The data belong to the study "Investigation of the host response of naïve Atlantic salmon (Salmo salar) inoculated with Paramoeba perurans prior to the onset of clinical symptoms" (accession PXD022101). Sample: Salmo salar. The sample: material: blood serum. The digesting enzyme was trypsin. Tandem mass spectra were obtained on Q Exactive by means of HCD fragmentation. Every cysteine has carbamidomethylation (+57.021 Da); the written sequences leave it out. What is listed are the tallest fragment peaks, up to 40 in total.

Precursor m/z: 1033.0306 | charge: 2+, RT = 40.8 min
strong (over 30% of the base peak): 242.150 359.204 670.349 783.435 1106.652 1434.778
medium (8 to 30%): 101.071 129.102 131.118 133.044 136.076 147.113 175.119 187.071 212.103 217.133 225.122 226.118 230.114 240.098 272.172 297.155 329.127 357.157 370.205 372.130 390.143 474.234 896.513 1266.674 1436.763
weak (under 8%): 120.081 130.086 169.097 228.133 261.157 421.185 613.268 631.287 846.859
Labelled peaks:
175.119,y(1)+
272.172,y(2)+
359.204,y(3)+
474.234,y(4)+
670.349,y(6)+
783.435,y(7)+
896.513,y(8)+
1106.652,y(10)+
1266.674,y(11)+
1434.778,y(13)+
242.150,b(2)+
370.205,b(3)+
631.287,b(5)+
225.122,b(2)-NH3+
613.268,b(5)-H2O+
169.097,internal PA
212.103,internal QT-H2O
230.114,internal QT
329.127,internal CPA
390.143,internal QTC
101.071,immonium Q
133.044,immonium C(cam)
Putative IDs:
  LQQTCPACPLLLPVDSPR 99%
PTMs: only the fixed ones; Chemical formula: C89H149N25O27S2; Monoisotopic mass: 2064.0496 Da; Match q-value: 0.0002; Source protein: Fetuin-B (si:ch211-262h13.5, A0A1S3KKB4); Organism: Salmo salar; Measured neutral mass: 2064.047 Da